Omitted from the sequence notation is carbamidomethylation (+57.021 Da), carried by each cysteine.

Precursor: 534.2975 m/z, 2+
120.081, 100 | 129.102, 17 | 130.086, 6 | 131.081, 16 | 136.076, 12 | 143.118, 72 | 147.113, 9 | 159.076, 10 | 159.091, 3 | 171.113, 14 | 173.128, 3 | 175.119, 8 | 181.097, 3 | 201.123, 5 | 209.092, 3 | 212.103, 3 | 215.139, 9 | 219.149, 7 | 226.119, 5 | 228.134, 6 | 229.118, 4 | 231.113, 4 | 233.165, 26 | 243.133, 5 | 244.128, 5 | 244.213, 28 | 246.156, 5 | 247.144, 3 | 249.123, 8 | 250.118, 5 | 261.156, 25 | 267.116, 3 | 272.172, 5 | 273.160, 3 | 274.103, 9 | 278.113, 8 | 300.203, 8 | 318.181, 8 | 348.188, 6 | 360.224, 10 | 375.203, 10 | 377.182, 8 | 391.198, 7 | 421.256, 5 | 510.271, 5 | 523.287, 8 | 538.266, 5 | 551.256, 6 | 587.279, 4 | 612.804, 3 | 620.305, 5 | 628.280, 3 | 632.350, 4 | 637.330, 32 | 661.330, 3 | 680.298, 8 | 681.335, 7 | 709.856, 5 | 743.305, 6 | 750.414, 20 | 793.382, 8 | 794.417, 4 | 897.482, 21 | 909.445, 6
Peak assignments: F immonium 120.081; a2 143.118; y5 637.330; y2 261.156; y7 897.482; y6 750.414; y1-H2O 129.102; b2 171.113; Y immonium 136.076; FIN internal 375.203; y3 360.224; y1 147.113; NYV internal 377.182; y4 523.287; b3 318.181; NY internal 278.113; INY internal 391.198; IN internal 228.134; y1-NH3 130.086; NY-CO internal 250.118; y5-NH3 620.305; FINY internal 538.266; y2-NH3 244.128
Rank 1: GIFINYVNK
Certainty: 0.99
PTMs: none
Chemical formula: C51H78N12O13
Precursor mass error: -0.6 ppm
Share of listed intensity explained: 61%
Cleavages seen: 7 of 8
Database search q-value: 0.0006
Source protein: Uncharacterized protein (EHI_135090, C4M0Z5)
Location: 174-182
Species: Entamoeba histolytica
Measured neutral mass: 1066.580 Da
Residues the ladder does not order: G1-I2

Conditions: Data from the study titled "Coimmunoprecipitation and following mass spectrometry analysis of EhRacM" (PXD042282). Source organism: Entamoeba histolytica HM-1:IMSS. Experimental condition: strain: HM-1:IMSS; material: trophozoites; genotype: empty vector (pEhEx-HA mock); treatment: DSP crosslinking; medium: BIS medium; extract: anti-HA co-immunoprecipitation eluate. The protein sample was treated with trypsin for digestion. Spectra from Orbitrap Fusion Lumos.